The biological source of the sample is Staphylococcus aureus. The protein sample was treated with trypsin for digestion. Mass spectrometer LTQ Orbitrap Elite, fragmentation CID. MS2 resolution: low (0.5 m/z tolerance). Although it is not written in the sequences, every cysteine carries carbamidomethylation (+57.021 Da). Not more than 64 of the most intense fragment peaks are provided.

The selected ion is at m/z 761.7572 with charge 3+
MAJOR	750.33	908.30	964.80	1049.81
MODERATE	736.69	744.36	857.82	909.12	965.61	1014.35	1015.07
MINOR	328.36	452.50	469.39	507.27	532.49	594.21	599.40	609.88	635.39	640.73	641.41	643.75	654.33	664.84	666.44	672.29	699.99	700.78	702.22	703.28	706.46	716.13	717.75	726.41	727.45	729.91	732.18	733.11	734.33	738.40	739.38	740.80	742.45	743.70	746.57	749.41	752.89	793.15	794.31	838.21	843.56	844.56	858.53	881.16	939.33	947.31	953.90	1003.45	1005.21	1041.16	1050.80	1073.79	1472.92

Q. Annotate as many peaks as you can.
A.
469.39,b5+
672.29,y12++
699.99,y19+++
736.69,y13++
793.15,y14++
843.56,y7+
857.82,y15++
908.30,y16++
964.80,y17++
1014.35,y18++
1049.81,y19++

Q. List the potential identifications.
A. GQAVITEIEGVVEDIKLAKDR [secure]

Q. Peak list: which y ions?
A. y7, y12, y13, y14, y15, y16, y17, y18 and y19.

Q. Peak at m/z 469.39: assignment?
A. m/z 469.39 is assigned as b5+, that is, the first 5 residues (GQAVI), charge 1+.